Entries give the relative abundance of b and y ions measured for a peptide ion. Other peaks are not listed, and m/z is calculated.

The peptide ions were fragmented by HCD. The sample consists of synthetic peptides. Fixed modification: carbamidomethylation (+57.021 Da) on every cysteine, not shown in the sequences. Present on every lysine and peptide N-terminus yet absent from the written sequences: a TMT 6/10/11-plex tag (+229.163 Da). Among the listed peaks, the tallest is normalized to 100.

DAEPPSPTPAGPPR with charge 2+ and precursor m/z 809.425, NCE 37
175.1190  3 "y1", 272.1717  1 "y2", 345.1971  37 "b1", 369.2245  7 "y3", 396.7218  2 "y8++", 416.2343  31 "b2", 426.2459  6 "y4", 488.7642  2 "y10++", 497.2831  1 "y5", 537.2905  18 "y11++",
545.2769  100 "b3", 594.3358  13 "y6", 642.3297  12 "b4", 695.3835  1 "y7", 792.4363  14 "y8", 826.4144  10 "b6", 879.4683  8 "y9", 976.5211  20 "y10", 1024.5149  6 "b8", 1073.5739  96 "y11",
1192.6047  2 "b10", 1202.6165  6 "y12", 1249.6262  3 "b11", 1273.6536  14 "y13"

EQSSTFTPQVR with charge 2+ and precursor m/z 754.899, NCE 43
175.1190  100 "y1", 274.1874  15 "y2", 359.2128  81 "b1", 402.2459  3 "y3", 487.2714  46 "b2", 499.2987  63 "y4", 574.3034  33 "b3", 600.3464  11 "y5", 661.3354  39 "b4", 747.4148  11 "y6",
762.3831  67 "b5", 848.4625  10 "y7", 909.4515  39 "b6", 935.4945  12 "y8", 1010.4992  26 "b7", 1022.5266  18 "y9", 1107.5520  4 "b8", 1150.5851  20 "y10", 1235.6106  4 "b9"

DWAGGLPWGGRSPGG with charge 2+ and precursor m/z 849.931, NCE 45
133.0608  1 "y2", 230.1135  43 "y3", 317.1456  11 "y4", 345.1971  100 "b1", 473.2467  4 "y5", 530.2681  4 "y6", 531.2765  24 "b2", 587.2896  6 "y7", 602.3136  15 "b3", 659.3350  18 "b4",
716.3565  48 "b5", 773.3689  2 "y8", 829.4406  13 "b6", 870.4217  8 "y9", 983.5057  2 "y10", 1040.5272  2 "y11", 1097.5487  6 "y12", 1168.5858  3 "y13", 1354.6650  5 "y14"

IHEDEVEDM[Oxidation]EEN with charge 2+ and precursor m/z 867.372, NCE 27
133.0608  11 "y1", 262.1034  7 "y2", 343.2543  8 "b1", 391.1460  7 "y3", 476.7505  11 "b6++", 480.3132  10 "b2", 538.1813  12 "y4", 541.2718  9 "b7++", 598.7853  78 "b8++", 609.3558  12 "b3",
653.2083  8 "y5", 672.3030  65 "b9++", 724.3827  14 "b4", 736.8243  91 "b10++", 801.3456  100 "b11++", 853.4253  28 "b5", 881.3193  5 "y7", 952.4937  55 "b6", 1081.5364  50 "b7", 1196.5632  40 "b8",
1343.5986  11 "b9", 1472.6412  9 "b10"

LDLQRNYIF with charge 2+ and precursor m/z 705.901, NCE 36
166.0863  6 "y1", 279.1703  6 "y2", 343.2543  21 "b1", 428.2661  22 "b5++", 458.2812  76 "b2", 485.2876  31 "b6++", 566.8193  57 "b7++", 571.3653  28 "b3", 623.3613  34 "b8++", 699.4238  34 "b4",
712.3777  6 "y5", 840.4363  7 "y6", 953.5203  100 "y7", 969.5679  5 "b6", 1068.5472  34 "y8", 1132.6312  7 "b7"

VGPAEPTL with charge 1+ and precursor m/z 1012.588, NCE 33
233.1496  13 "y2", 329.2386  76 "b1", 330.2024  55 "y3", 386.2601  46 "b2", 459.2449  2 "y4", 483.3128  5 "b3", 554.3500  38 "b4", 627.3348  6 "y6", 683.3926  100 "b5", 780.4453  3 "b6",
881.4930  3 "b7"

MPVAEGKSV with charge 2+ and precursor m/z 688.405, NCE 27
361.2107  100 "b1", 458.2635  2 "b2", 508.3029  14 "y8++", 557.3318  4 "b3", 562.3762  1 "y3", 586.3491  11 "b7++", 619.3976  13 "y4", 628.3690  4 "b4", 629.8651  10 "b8++", 748.4402  5 "y5",
757.4116  8 "b5", 814.4330  1 "b6", 819.4774  6 "y6", 918.5458  1 "y7", 1015.5985  56 "y8"

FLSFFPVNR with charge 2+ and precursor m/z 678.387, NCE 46
175.1190  93 "y1", 289.1619  12 "y2", 377.2386  78 "b1", 388.2303  3 "y3", 485.2831  39 "y4", 490.3227  50 "b2", 577.3547  100 "b3", 632.3515  15 "y5", 724.4232  69 "b4", 779.4199  7 "y6",
866.4519  13 "y7", 871.4915  26 "b5", 979.5359  10 "y8"

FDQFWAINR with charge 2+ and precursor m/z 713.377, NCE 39
175.1190  60 "y1", 289.1619  14 "y2", 377.2386  25 "b1", 402.2459  8 "y3", 492.2656  100 "b2", 620.3242  49 "b3", 659.3624  14 "y5", 767.3926  85 "b4", 806.4308  10 "y6", 934.4894  76 "y7",
953.4719  30 "b5", 1024.5090  56 "b6", 1049.5164  24 "y8", 1137.5930  7 "b7"

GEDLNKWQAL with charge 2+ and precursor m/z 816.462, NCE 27
416.2343  11 "b2", 531.2612  66 "b3", 558.3267  24 "b6++", 644.3453  10 "b4", 651.3663  38 "b7++", 715.3956  100 "b8++", 750.9142  87 "b9++", 758.3882  7 "b5", 874.5348  5 "y5", 988.5778  6 "y6",
1101.6617  28 "y7", 1115.6461  5 "b6", 1216.6887  6 "y8"